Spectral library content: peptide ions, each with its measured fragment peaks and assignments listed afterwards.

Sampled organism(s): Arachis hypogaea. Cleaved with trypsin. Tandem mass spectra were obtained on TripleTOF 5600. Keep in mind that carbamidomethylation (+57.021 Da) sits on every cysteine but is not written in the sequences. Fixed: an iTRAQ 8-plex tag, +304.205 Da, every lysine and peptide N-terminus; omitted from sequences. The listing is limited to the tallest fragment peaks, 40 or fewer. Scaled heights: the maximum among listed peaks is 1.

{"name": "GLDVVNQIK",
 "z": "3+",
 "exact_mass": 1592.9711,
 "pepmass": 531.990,
 "masses": [129.103,130.087,132.078,139.087,141.097,143.103,145.110,147.110,149.117,201.184,203.184,205.191,209.057,214.120,215.122,219.195,221.195,223.202,226.083,243.111,294.145,305.210,362.231,418.292,447.322,450.316,451.315,475.314,564.400,589.342,590.341,661.417,675.426,688.412,689.409,771.458,788.478,806.501,902.518,902.549],
 "heights": [0.02,0.02,0.04,0.04,0.03,0.05,0.04,0.03,0.04,0.17,0.07,0.09,0.03,0.03,0.03,0.10,0.04,0.06,0.04,0.05,0.02,0.05,0.20,0.02,0.07,0.02,0.42,0.12,0.15,0.06,1.00,0.07,0.02,0.02,0.37,0.02,0.15,0.03,0.03,0.03],
 "ann": ["","","","","","","","","","","","","","","","","","","","","","intact tag","b1","","a2","","y1","b2","y2","","b3","a4","y3-NH3","","b4","","b5","y4","b6",""]}
Match probability: 99%

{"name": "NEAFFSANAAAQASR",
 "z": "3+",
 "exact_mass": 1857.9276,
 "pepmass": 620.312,
 "masses": [110.072,136.075,145.099,147.110,161.109,163.112,175.118,201.181,201.191,203.186,219.193,221.196,305.217,323.221,333.181,418.291,419.259,434.255,451.304,451.320,461.241,532.291,548.292,580.352,603.317,647.347,654.899,674.361,738.409,744.412,766.383,766.405,766.435,769.900,788.380,788.405,859.421,946.461,982.482,1256.632],
 "heights": [0.66,0.28,0.24,0.29,0.26,0.25,0.29,0.55,0.24,0.22,0.74,0.22,0.25,0.38,0.22,0.56,0.30,0.20,0.28,0.34,0.27,0.39,0.91,0.21,0.63,0.21,0.25,0.41,0.24,0.24,0.84,1.00,0.26,0.21,0.24,0.70,0.29,0.25,0.26,0.24],
 "ann": ["","","","","","","y1","","","","","","","","y3","","b1","","","","y4","y5","b2","","y6","","","y7","a4","","","b4","","","","y8","y9","y10","b6-H2O","b9"]}
Match probability: 99%

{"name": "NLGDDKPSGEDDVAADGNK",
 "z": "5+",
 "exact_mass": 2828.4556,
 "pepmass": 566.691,
 "masses": [139.089,143.101,145.099,147.111,149.116,153.110,157.100,161.114,173.056,185.093,187.070,201.182,203.186,205.192,219.196,221.194,223.202,305.210,371.173,388.280,419.253,419.270,420.239,451.319,461.292,486.181,532.318,532.345,589.368,601.197,601.221,622.381,704.382,720.381,737.415,808.429,819.394,819.425,1035.486,1251.710],
 "heights": [0.22,0.23,0.12,0.24,0.13,0.28,0.14,0.13,0.12,0.18,0.15,0.59,0.24,0.22,0.35,0.13,0.12,0.44,0.11,0.21,1.00,0.17,0.14,0.55,0.14,0.16,0.12,0.17,0.13,0.19,0.18,0.18,0.15,0.12,0.21,0.12,0.14,0.19,0.11,0.42],
 "ann": ["","","","","","","","","","","","","","","","","","","","","b1","","","y1","","internal-PSGED","","b2","b3","","","y3","b4","y4-NH3","y4","","","b5","","b6"]}
Match probability: 99%

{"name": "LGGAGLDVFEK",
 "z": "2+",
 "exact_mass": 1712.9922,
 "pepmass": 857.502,
 "masses": [143.103,145.106,147.110,201.184,203.187,219.193,221.192,253.081,255.086,305.209,360.200,369.133,418.296,451.317,532.338,572.266,572.286,580.366,604.366,660.390,727.411,735.359,736.417,826.498,888.505,987.577,1008.459,1008.488,1008.510,1107.560,1111.623,1263.715,1296.664,1296.711,1409.737,1409.789,1409.827,1495.824,1713.984,1715.957],
 "heights": [0.03,0.04,0.04,0.09,0.03,0.06,0.03,0.07,0.11,0.05,0.07,0.04,0.11,0.08,0.03,0.02,0.03,0.03,0.03,0.03,0.03,0.02,0.02,0.03,0.09,0.03,0.06,0.04,0.02,0.03,0.03,0.03,0.03,0.03,0.06,0.12,0.04,0.03,1.00,0.16],
 "ann": ["","","","","","","","","","","","","b1","y1","b3","","","y2","","b5","","","","y4","b7","b8","","","","","y7","","","y10","","","","","",""]}
Match probability: 99%